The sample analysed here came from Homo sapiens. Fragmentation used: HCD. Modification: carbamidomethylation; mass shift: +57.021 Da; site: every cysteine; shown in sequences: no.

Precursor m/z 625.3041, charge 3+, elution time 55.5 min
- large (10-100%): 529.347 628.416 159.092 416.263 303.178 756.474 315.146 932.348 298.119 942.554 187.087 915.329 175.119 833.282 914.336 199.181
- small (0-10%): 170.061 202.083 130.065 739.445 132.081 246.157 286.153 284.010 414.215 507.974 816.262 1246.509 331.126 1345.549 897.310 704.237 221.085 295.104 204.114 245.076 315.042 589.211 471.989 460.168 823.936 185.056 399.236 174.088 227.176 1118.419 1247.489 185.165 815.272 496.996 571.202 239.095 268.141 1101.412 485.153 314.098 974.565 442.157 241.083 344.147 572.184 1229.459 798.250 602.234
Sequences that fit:
- NSEEEDEVWQVIIGAR	0.99
Mods: none
Molecular formula: C80H124N22O30
Calculated monoisotopic mass: 1872.8854 Da
Mass error: +2.7 ppm
Share of listed intensity explained: 81%
Bond coverage: 14 of 15
From protein: Diablo IAP-binding mitochondrial protein (DIABLO, Q9NR28)
Taxon: Homo sapiens
Precursor neutral mass: 1872.890 Da
Explained peaks:
159.092: immonium W
174.088: a(2)
175.119: y(1)
185.056: b(2)-NH3
199.181: II-CO internal
202.083: b(2)
227.176: II internal
245.076: ED internal
246.157: y(2)
286.153: y(3)-NH3
303.178: y(3)
314.098: b(3)-NH3
315.146: WQ internal
331.126: b(3)
344.147: DEV internal
399.236: y(4)-NH3
414.215: VWQ internal
416.263: y(4)
442.157: b(4)-H2O
460.168: b(4)
529.347: y(5)
571.202: b(5)-H2O
572.184: b(5)-NH3
589.211: b(5)
628.416: y(6)
704.237: b(6)
739.445: y(7)-NH3
756.474: y(7)
815.272: b(7)-H2O
816.262: b(7)-NH3
833.282: b(7)
914.336: b(8)-H2O
915.329: b(8)-NH3
932.348: b(8)
942.554: y(8)
1101.412: b(9)-NH3
1229.459: b(10)-NH3
1345.549: b(11)